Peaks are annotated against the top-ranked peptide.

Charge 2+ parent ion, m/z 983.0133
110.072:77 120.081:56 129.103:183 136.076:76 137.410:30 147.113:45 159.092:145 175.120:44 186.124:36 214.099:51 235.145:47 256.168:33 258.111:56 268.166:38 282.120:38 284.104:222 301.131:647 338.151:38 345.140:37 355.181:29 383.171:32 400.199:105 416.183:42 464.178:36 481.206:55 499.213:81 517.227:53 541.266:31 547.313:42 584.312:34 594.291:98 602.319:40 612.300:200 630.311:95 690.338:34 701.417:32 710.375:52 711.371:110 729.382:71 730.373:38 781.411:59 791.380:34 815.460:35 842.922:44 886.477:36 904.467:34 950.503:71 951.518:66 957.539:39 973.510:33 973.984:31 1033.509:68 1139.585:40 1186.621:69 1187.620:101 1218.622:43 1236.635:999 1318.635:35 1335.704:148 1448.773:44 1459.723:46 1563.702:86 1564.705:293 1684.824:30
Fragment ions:
m/z 147.113: y1
m/z 547.313: y5
m/z 710.375: y6
m/z 781.411: y7
m/z 951.518: y9
m/z 1139.585: y11
m/z 1236.635: y12
m/z 1335.704: y13
m/z 345.140: b4
m/z 416.183: b5
m/z 517.227: b6
m/z 630.311: b7
m/z 729.382: b8
m/z 129.103: y1-18
m/z 186.124: y2-18
m/z 1218.622: y12-18
m/z 499.213: b6-18
m/z 612.300: b7-18
m/z 711.371: b8-18
m/z 602.319: a7
m/z 258.111: int. AGE
m/z 136.076: Imm-Y
Peptide: SAGEATLVPGMGIAYTLEGK
Estimated confidence: secure
Close rivals: none close
Calculated mass: 1963.9925 Da
Error: +10.0 ppm
Matched intensity: 45%
Backbone bonds with an ion: 11 of 19
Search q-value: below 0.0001
Source protein: Lipoprotein (DVU_1582, Q72BQ2)
Protein positions: 166-185
Species: Nitratidesulfovibrio vulgaris

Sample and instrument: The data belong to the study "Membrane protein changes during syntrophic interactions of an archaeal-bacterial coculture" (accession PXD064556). The study's record names Nitratidesulfovibrio vulgaris str. Hildenborough and Methanococcus maripaludis S2. Proteins were subjected to digestion with trypsin. Fragment spectra were generated by HCD and measured on Orbitrap Exploris 480.